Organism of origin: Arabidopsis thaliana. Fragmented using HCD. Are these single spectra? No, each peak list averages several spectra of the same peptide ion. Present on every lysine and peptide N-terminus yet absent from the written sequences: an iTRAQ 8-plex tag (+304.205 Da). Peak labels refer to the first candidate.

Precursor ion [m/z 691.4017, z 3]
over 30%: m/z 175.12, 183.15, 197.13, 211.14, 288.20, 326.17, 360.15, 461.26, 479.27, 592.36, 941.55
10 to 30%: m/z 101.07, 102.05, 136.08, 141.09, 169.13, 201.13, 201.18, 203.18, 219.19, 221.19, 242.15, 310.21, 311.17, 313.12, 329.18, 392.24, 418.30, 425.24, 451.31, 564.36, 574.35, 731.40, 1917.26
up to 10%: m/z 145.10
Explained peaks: y1 at 175.12, y2 at 288.20, y6 at 731.40, y8 at 941.55, b1 at 392.24, b2 at 479.27, b3 at 592.36, b2-H2O at 461.26, b3-H2O at 574.35, a3 at 564.36, int. PV-CO at 169.13, int. IP-CO at 183.15, int. PV at 197.13, int. SI at 201.13, int. IP at 211.14, int. IQ at 242.15, int. IPV at 310.21, int. IQS-H2O at 311.17, int. PVE at 326.17, int. IQS at 329.18, immonium Q at 101.07, immonium E at 102.05
Plausible peptides:
1. SSIPVEITPIIQSDLR (prob. 90%)
Calculated monoisotopic mass: 2071.1832 Da | Protein's organism: Arabidopsis thaliana | Order taken from the database: P4-T8, P9-I10, I11-D14